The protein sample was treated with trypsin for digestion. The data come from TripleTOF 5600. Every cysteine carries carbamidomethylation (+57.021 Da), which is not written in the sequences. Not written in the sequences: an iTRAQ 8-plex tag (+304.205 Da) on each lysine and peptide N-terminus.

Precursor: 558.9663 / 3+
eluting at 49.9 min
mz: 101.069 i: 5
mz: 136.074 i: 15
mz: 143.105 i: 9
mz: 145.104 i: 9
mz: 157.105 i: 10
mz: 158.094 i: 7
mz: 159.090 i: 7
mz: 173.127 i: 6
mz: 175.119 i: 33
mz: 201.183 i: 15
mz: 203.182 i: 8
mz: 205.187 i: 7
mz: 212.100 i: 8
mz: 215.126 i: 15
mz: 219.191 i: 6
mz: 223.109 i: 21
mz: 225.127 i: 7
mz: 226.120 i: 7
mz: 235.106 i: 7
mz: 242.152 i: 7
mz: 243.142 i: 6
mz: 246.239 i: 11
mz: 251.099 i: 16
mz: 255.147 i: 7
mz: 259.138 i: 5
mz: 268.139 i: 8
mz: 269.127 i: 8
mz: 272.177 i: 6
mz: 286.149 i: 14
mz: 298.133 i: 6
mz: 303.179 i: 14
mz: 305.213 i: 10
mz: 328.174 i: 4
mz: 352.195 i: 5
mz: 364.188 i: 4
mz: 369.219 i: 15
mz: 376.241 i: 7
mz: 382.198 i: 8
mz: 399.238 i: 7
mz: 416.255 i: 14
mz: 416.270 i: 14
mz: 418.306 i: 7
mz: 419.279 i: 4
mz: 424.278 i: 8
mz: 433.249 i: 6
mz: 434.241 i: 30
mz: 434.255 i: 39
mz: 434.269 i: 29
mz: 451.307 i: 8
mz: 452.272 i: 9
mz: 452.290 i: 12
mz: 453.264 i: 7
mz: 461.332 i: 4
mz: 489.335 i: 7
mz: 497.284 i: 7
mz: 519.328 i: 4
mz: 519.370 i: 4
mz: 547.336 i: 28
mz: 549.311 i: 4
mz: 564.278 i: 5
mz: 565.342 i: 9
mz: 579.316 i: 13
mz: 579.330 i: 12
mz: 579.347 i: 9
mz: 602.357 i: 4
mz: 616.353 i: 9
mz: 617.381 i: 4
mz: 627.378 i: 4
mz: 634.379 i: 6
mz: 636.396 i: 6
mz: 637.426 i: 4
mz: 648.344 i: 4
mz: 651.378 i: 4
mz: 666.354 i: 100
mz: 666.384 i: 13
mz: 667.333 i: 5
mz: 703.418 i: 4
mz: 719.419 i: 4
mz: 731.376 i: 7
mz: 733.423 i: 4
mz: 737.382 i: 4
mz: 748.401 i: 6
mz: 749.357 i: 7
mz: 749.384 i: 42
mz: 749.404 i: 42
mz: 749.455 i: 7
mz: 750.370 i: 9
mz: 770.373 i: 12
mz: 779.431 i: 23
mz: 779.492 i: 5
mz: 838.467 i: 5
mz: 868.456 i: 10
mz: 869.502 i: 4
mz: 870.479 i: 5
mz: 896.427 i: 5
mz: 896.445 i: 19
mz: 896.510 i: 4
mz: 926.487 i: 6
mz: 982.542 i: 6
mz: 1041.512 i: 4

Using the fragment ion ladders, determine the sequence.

For precursor m/z 558.9663 and charge 3+: neutral mass 1673.877 Da.

y ladder from the C-terminus, baseline water + proton = 19.018:
y1 175.119: +156.101 = R
y2 303.179: +128.060 = Q
y3 416.255: +113.076 = L/I
y4 579.330: +163.075 = Y
y5 666.354: +87.024 = S
y6 779.431: +113.077 = L/I
Step from the last y ion to MH+: 895.45 = residues left unassigned

Here is the b series, read from the N-terminus and starting from a proton (1.007):
b1 434.255: +433.248 = E with the terminal +304.21
b2 547.336: +113.081 = L/I
b3 634.379: +87.043 = S
b4 749.404: +115.025 = D

Between the cleavages of b 749.404 and y 779.431, by the precursor mass: 147.06 = F

Peptide match ELSDFISYLQR; calc. mass 1673.893 Da. The mass differences alone cannot distinguish L from I.

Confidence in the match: 0.99
Explained peaks:
y5	666.35
b4	749.40
b1	434.26
y1	175.12
b2	547.34
y6	779.43
immonium Y	136.07
y2-NH3	286.15
y2	303.18
y3	416.26
y4	579.33
whole tag	305.21
b3-H2O	616.35
y1-NH3	158.09
y3-NH3	399.24
b4-H2O	731.38
b3	634.38
immonium Q	101.07
y5-H2O	648.34
internal-ISY	364.19